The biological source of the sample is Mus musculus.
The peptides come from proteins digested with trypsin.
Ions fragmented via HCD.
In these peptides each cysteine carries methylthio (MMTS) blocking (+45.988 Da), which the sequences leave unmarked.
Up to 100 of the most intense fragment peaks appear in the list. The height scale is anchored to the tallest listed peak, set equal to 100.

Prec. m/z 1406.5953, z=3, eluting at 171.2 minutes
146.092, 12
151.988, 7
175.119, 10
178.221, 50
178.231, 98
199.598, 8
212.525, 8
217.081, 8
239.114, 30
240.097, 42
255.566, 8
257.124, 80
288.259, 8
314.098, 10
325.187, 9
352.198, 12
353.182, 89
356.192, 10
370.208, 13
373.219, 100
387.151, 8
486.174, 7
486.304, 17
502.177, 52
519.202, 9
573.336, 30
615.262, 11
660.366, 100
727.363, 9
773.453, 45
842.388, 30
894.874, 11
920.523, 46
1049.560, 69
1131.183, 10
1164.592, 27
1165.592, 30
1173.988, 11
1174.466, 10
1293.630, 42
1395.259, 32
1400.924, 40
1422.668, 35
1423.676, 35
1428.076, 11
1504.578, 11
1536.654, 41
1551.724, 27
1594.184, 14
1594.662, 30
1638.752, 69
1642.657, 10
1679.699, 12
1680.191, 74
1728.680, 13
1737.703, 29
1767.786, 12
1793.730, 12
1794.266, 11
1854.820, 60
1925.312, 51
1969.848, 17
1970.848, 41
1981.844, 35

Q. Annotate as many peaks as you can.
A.
  660.366 y(6)
  373.219 y(3)
  353.182 b(3)-NH3
  257.124 b(2)
  1049.560 y(9)
  1638.752 y(14)
  1854.820 y(16)
  502.177 b(4)-NH3
  920.523 y(8)
  773.453 y(7)
  1293.630 y(11)
  240.097 b(2)-NH3
  1400.924 p-NH3(3+)
  1422.668 y(12)
  1423.676 y(12) 13C
  842.388 b(7)-H2O
  239.114 b(2)-H2O
  1165.592 y(10) 13C
  573.336 y(5)
  1551.724 y(13)
  1164.592 y(10)
  1969.848 y(17)
  486.304 y(4)
  1728.680 y(30)-NH3(2+)
  370.208 b(3)
  352.198 b(3)-H2O
  1767.786 y(15)
  1793.730 y(31)(2+)
  1679.699 y(29)(2+)
  615.262 b(5)-NH3
  356.192 y(3)-NH3
  175.119 y(1)
  1642.657 y(28)-NH3(2+)
  727.363 b(6)-H2O
  519.202 b(4)
  387.151 int(QEE)
  217.081 int(ES)

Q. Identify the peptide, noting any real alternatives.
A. QQLCLLDGDDRDQEEEESVDSESEEEDEFISSLPTR 0.99

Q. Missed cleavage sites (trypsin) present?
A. 1, after R11.